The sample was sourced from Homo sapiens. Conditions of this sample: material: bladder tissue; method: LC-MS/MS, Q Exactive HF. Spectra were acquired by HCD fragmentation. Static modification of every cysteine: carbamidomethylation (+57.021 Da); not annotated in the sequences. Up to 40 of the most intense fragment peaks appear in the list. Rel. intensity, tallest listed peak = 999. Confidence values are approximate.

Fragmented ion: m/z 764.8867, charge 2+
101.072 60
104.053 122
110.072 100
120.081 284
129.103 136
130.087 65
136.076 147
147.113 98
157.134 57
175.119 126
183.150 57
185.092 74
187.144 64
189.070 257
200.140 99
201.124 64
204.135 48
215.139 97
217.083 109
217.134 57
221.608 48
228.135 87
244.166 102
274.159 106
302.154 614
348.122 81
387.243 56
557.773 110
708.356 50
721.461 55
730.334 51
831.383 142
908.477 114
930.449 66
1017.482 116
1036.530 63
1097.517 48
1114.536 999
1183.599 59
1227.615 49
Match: MGILPSVTMYNFR
ID confidence: 99%
Other candidates: none
Calculated monoisotopic mass: 1527.7578 Da
Precursor error: +0.7 ppm
Bond coverage: 8 of 12
Source protein: Nesprin-2 (SYNE2, Q8WXH0)
Protein positions: 4479-4491
Organism: Homo sapiens
Neutral mass: 1527.759 Da
Order not shown by the fragments: M1-G2, M9-F12
Marked peaks:
ion	m/z
y9	1114.536
b3	302.154
imm. F	120.081
b2	189.070
imm. Y	136.076
y6	831.383
y1	175.119
imm. M	104.053
y8	1017.482
y9++	557.773
a3	274.159
int PS	185.092
y7	930.449
int VT	201.124
y5	730.334
y10	1227.615
y9-NH3	1097.517